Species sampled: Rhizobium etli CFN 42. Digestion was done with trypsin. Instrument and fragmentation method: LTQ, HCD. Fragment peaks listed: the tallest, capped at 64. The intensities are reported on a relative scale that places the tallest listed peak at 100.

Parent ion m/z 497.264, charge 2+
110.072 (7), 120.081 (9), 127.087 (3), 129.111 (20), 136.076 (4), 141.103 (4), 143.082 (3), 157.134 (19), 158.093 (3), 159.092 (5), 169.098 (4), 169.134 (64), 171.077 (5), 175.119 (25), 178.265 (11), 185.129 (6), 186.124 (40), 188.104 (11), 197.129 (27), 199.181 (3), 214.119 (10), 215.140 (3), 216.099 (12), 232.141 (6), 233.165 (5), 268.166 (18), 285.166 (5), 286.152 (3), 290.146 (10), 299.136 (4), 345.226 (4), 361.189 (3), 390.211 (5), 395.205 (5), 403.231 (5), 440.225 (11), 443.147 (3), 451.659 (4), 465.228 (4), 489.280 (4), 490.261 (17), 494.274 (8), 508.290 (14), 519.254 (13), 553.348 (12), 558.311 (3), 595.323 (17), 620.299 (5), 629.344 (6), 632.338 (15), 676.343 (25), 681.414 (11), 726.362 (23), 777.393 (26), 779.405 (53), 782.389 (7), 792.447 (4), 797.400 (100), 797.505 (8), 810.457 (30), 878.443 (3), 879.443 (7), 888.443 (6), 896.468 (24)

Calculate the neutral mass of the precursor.
Computed: 992.513 Da. Method: (m/z − 1.00728) × 2.

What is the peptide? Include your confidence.
PVAMTVYGR
Probability: 99%

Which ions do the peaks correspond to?
136.076  imm(Y)
158.093  y1-NH3
169.134  a2
175.119  y1
197.129  b2
232.141  y2
268.166  b3
395.205  y3
440.225  y8-NH3²⁺
494.274  y4
595.323  y5
726.362  y6
797.400  y7
879.443  y8-NH3
896.468  y8

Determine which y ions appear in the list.
y1, y2, y3, y4, y5, y6, y7 and y8.

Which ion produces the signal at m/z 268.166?
That's b3 at m/z 268.166, in other words the first 3 residues (PVA), charge 1+.

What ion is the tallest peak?
Ion y7 is the peak at m/z 797.400: the last 7 residues (AMTVYGR), charge 1+.